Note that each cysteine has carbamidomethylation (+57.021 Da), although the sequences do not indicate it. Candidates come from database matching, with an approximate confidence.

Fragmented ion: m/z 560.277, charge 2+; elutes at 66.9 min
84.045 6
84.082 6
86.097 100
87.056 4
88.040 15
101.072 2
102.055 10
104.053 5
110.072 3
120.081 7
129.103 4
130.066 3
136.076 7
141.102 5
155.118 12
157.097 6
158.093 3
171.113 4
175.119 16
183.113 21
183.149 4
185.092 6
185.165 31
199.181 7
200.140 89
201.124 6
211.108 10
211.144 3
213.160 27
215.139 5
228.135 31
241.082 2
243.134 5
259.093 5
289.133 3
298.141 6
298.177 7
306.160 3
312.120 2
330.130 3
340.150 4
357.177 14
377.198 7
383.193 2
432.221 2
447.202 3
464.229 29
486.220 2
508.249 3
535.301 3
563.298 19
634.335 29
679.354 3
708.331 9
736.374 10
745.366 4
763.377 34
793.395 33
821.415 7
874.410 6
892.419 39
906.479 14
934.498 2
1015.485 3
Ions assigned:
y(1)+	175.119
y(2)+	306.160
y(3)+	377.198
y(4)+	464.229
y(5)+	563.298
y(6)+	634.335
y(7)+	763.377
y(8)+	892.419
b(2)+	228.135
b(3)+	357.177
b(4)+	486.220
y(1)-NH3+	158.093
y(2)-NH3+	289.133
y(4)-NH3+	447.202
y(7)-H2O+	745.366
y(8)-H2O+	874.410
b(2)-NH3+	211.108
b(3)-NH3+	340.150
a(1)+	87.056
a(2)+	200.140
int. AV	171.113
int. LE-CO	215.139
int. EE-H2O	241.082
int. LE	243.134
int. EE	259.093
int. EEA-H2O	312.120
int. EEA	330.130
E-H2O immonium	84.045
L/I immonium	86.097
E immonium	102.055
M immonium	104.053
Shortlist: {"NLEEAVSAMR": "99%"}
PTMs: none
Formula: C45H78N14O17S
Share of listed intensity explained: 64%
From protein: Collagen alpha-2(VI) chain (LOC127365708, A0A8C4HKA0)
Precursor neutral mass: 1118.539 Da
Residues the ladder does not order: N1-L2
Looks chimeric with: SPLLFEQER [z=2] - b(2)+ 185.092, b(3)+ 298.177, y(3)+ 432.221, y(5)+ 708.331, y(6)+ 821.415, y(7)+ 934.498

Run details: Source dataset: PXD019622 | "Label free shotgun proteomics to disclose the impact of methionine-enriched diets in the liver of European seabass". The analysed material came from Dicentrarchus labrax. Recorded for this sample: material: liver; time: 85 days of feeding. Proteins were digested with trypsin. The instrument used was Q Exactive.